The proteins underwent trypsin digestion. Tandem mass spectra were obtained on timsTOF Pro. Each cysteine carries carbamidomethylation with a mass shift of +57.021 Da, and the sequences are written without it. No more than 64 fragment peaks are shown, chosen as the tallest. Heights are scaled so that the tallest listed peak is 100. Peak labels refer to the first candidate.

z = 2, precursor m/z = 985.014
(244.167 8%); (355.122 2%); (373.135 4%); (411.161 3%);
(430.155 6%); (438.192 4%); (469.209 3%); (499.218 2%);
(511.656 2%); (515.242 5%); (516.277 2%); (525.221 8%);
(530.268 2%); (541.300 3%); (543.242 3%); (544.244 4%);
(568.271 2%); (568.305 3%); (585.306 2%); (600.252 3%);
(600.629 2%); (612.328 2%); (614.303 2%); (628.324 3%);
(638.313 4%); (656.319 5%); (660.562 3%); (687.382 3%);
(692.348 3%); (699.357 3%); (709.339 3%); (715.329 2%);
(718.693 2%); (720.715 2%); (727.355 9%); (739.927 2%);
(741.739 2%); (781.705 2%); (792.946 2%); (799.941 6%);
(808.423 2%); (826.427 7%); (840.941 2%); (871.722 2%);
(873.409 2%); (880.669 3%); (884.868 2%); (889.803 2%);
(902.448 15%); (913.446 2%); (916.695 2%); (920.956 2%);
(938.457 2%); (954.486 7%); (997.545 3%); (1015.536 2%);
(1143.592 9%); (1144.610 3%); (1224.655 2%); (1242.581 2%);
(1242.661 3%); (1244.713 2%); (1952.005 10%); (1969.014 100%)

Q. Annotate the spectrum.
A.
  244.167 y2
  902.448 y8
  1015.536 y9
  1143.592 y10
  1242.661 y11
  373.135 b4
  430.155 b5
  543.242 b6
  656.319 b7
  727.355 b8
  826.427 b9
  954.486 b10
  541.300 y5-NH3
  997.545 y9-H2O
  1224.655 y11-H2O
  355.122 b4-H2O
  525.221 b6-H2O
  638.313 b7-H2O
  709.339 b8-H2O
  808.423 b9-H2O
  515.242 a6
  628.324 a7
  1969.014 parent

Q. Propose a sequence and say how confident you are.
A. DAGEGLLAVQITDQEGKPK
Estimated confidence: 99%

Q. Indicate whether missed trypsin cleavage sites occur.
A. None present.

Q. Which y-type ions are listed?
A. y2, y8, y9, y10 and y11.

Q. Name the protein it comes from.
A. Filamin B (FLNB, E1BKX7), residues 1577 to 1595.